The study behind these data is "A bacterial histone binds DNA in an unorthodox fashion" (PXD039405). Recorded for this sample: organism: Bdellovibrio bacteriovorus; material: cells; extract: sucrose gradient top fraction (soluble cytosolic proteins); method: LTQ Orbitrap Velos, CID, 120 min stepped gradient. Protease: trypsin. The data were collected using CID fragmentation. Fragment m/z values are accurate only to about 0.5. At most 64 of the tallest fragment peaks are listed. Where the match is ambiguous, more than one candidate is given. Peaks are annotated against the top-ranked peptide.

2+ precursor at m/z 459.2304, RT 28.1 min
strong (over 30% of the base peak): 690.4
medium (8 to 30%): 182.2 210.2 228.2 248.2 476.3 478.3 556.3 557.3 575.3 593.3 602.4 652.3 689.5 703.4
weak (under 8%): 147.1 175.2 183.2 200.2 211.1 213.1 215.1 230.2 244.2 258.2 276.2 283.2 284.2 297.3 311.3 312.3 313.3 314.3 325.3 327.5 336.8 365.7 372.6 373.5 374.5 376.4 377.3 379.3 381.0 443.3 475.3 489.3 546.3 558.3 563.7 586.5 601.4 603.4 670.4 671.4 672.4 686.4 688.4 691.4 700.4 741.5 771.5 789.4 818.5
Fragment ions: 147.1: y1; 200.2: a2; 210.2: b2-H2O; 228.2: b2; 230.2: y2-H2O; 248.2: y2; 325.3: b3; 377.3: y3; 478.3: y4; 575.3: y5-H2O; 593.3: y5; 652.3: b6-H2O; 670.4: b6; 690.4: y6; 691.4: y6 isotope; 789.4: y7
Peptide matches:
1) QVPDTETK (prob. 99%)
Mods: none | Mass error: -4.3 ppm | Share of listed intensity explained: 45% | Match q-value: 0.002 | Order not fixed by the main ion series: none